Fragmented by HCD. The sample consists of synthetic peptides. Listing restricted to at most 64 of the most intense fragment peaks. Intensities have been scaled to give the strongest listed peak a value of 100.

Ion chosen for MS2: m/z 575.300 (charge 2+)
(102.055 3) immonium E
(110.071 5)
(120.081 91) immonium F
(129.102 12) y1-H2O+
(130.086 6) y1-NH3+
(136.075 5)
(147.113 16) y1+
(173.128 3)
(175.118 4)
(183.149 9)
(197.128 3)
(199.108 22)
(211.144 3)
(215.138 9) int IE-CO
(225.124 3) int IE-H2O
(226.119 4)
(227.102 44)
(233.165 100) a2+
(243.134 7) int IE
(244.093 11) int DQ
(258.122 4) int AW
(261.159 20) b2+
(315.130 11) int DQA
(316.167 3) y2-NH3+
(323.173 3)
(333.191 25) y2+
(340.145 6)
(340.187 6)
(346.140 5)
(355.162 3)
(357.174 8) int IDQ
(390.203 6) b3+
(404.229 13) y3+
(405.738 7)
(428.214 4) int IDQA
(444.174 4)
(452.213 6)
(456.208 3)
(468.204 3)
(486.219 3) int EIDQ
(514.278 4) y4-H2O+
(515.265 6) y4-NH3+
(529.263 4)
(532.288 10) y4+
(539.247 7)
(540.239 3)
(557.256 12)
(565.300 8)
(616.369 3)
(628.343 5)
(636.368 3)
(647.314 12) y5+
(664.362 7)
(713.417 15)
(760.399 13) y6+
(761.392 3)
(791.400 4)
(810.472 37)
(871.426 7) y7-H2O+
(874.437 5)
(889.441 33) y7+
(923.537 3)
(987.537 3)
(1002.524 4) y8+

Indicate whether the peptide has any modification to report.
No.

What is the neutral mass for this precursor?
1148.585 Da, i.e. (m/z − 1.00728) × 2.

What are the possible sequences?
FIEIDQAWK
Match probability: 99%

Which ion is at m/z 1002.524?
The ion at m/z 1002.524 is y8+, corresponding to the last 8 residues (IEIDQAWK), charge 1+.

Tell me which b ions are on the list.
b2 and b3.

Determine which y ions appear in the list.
y1, y2, y3, y4, y5, y6, y7 and y8.

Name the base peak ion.
The ion a2+ accounts for m/z 233.165: the first 2 residues (FI), charge 1+, minus CO.